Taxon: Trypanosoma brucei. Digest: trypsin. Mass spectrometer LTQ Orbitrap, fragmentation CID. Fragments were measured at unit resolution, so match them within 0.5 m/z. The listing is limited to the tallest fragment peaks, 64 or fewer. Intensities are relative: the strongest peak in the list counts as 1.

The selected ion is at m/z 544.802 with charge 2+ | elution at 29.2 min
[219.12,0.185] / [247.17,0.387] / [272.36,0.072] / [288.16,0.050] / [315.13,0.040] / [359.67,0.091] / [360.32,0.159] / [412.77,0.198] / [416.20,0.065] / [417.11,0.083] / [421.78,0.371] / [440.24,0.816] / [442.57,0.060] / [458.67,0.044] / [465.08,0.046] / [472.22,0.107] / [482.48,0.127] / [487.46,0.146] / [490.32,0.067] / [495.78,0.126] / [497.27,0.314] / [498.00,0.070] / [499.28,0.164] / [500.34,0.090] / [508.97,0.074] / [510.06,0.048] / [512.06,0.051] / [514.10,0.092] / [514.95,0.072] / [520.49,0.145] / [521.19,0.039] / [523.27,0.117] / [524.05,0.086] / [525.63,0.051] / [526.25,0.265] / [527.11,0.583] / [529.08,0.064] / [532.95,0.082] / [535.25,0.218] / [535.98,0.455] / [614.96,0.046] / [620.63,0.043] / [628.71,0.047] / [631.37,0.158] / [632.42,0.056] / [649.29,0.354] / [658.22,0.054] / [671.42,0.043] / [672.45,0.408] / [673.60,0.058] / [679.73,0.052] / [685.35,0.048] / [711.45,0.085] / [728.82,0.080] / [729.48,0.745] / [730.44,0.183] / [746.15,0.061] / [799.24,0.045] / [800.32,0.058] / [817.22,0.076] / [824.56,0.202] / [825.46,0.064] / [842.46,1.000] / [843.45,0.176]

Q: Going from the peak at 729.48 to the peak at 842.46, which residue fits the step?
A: Taking the difference yields 112.98, in agreement with leucine or isoleucine (L/I), residue mass 113.08.

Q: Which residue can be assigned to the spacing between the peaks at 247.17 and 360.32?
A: The spacing of 113.15 matches leucine or isoleucine (L/I), whose residue mass is 113.08.

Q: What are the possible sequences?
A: VFLGMTPAPR
Probability: 99%
Next best: none

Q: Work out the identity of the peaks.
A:
  219.12 a2
  247.17 b2
  272.36 y2
  360.32 b3
  417.11 b4
  421.78 y8 2+
  440.24 y4
  523.27 y5-H2O
  535.98 prec-H2O 2+
  631.37 b6-H2O
  632.42 b6-H2O M+1
  649.29 b6
  672.45 y6
  673.60 y6 M+1
  711.45 y7-H2O
  729.48 y7
  730.44 y7 M+1
  824.56 y8-H2O
  842.46 y8
  843.45 y8 M+1

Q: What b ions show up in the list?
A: b2, b3, b4 and b6.

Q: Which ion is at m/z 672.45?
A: That's y6 at m/z 672.45, in other words the last 6 residues (MTPAPR), charge 1+.

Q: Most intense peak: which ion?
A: m/z 842.46: y8, the last 8 residues (LGMTPAPR), charge 1+.

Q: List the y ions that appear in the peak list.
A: y2, y4, y6, y7 and y8.